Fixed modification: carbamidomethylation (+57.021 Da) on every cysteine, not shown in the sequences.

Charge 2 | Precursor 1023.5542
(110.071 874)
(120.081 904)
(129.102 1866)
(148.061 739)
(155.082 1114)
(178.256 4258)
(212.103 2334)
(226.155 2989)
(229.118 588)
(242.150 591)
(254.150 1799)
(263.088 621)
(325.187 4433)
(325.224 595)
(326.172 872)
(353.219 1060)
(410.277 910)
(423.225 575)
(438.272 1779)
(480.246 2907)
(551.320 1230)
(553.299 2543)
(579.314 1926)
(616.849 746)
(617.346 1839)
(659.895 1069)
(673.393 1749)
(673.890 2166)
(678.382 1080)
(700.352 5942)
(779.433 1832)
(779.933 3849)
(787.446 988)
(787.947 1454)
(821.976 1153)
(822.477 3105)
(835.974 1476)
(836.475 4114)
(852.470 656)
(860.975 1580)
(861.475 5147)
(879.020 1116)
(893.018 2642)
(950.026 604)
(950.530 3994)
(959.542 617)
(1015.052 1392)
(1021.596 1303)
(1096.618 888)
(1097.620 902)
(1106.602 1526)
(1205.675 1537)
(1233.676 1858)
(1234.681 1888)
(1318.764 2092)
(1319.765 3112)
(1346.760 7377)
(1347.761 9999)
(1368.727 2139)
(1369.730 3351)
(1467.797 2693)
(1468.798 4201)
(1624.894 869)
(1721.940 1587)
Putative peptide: [-17.0265]-QLTPGVVYVRHLPNLLDE
Conf.: 99%
Modifications: cyclisation to pyroglutamate on the N-terminus
Error: -0.4 ppm
Explained intensity: 61%
Cleavages seen: 14 of 17
From protein: MKI67 FHA domain-interacting nucleolar phosphoprotein (NIFK, Q9BYG3)
Residues whose order the peaks leave open: Q1-T3, P13-N14
Ions assigned:
ion	m/z
b12 M+1	1347.761
b12	1346.760
y6	700.352
internal LPN	325.187
y12 M+1	1468.798
y11 M+1	1369.730
a12 M+1	1319.765
b5	480.246
y12	1467.797
internal PNLLD	553.299
b12++	673.890
y11	1368.727
a12	1318.764
b6	579.314
b11 M+1	1234.681
b11	1233.676
b11++	617.346
b14++	779.433
internal PGV	254.150
internal LPNL	438.272
y15++	860.975
y10	1205.675
y9	1106.602
b15++	835.974
parent-NH3++	1015.052
a6	551.320
b7	678.382
internal PGVV	353.219
b10 M+1	1097.620
b10	1096.618
immonium H	110.071
b3	326.172
y1	148.061
y2	263.088
b17++	950.026
b4	423.225

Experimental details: Species sampled: Homo sapiens. The study examines how ACAD10 and ACAD11 metabolize 4-hydroxy fatty acids and how ACAD10 is internally cleaved during maturation. This dataset contains proteomic analysis of HA-tagged ACAD10 pulled down from HepG2 cells, used to map the internal cleavage site of ACAD10 by searching with trypsin or GluC (semi-specific) digestion settings. The sample: material: cell lysate affinity pull-down; extract: anti-HA pull-down. Peptides were generated by digestion with Glu-C. Instrument and fragmentation method: Orbitrap Fusion Lumos, HCD.